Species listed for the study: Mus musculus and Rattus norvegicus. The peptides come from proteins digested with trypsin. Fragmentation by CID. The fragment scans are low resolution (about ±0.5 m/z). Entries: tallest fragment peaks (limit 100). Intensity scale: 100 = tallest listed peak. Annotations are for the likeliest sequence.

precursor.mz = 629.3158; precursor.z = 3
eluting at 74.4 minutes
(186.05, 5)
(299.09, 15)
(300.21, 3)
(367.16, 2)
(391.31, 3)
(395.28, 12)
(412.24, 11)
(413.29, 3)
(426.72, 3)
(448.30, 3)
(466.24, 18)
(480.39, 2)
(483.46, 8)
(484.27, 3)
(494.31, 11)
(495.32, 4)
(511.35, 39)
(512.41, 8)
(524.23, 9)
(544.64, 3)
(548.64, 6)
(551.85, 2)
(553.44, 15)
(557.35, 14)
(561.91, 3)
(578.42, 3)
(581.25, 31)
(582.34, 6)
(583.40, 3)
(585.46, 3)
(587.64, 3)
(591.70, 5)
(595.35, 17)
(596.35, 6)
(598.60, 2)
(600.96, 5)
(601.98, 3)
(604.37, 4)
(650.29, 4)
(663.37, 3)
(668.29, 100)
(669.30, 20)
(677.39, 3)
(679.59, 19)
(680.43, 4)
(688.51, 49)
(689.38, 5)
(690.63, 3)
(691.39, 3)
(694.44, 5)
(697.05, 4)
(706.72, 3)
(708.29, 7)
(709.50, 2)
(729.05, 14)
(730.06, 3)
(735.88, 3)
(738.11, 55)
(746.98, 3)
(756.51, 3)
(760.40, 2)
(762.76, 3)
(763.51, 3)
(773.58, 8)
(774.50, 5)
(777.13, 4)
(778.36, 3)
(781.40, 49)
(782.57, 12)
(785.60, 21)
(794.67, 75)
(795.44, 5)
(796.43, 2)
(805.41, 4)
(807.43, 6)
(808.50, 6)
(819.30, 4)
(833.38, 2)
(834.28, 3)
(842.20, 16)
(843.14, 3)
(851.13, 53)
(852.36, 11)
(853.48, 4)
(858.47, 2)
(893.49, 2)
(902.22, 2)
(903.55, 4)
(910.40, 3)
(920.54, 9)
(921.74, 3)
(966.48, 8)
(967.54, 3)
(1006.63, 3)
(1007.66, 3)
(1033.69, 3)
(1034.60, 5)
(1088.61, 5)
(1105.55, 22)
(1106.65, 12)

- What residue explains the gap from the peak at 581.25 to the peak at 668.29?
  Peak-to-peak difference 87.04; matches serine (S), residue mass 87.03.

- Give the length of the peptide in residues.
  17 residues.

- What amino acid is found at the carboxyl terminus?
  Lysine, K.

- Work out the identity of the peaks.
  186.05 is b2 | 299.09 is b3 | 395.28 is y3 | 412.24 is b4 | 413.29 is b4+i | 426.72 is y8(2+) | 466.24 is y4 | 494.31 is b5-NH3 | 495.32 is b5-NH3+i | 511.35 is b5 | 512.41 is b5+i | 553.44 is b10(2+) | 557.35 is y10(2+) | 581.25 is y5 | 582.34 is y5+i | 650.29 is y6-H2O | 668.29 is y6 | 669.30 is y6+i | 688.51 is y12(2+) | 729.05 is y13-H2O(2+) | 738.11 is y13(2+) | 781.40 is y7 | 782.57 is y7+i | 785.60 is y14-H2O(2+) | 794.67 is y14(2+) | 851.13 is y15(2+) | 920.54 is b8 | 966.48 is y9 | 967.54 is y9+i | 1034.60 is b9 | 1105.55 is b10 | 1106.65 is b10+i

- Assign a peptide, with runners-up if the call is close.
  GQILVDFFNALSDATM(+15.99)K
Confidence: 99%

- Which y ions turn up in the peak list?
  y3, y4, y5, y6, y7, y8, y9, y10, y12, y13, y14 and y15.

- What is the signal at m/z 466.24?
  It is y4 at m/z 466.24: the last 4 residues (ATMK), charge 1+.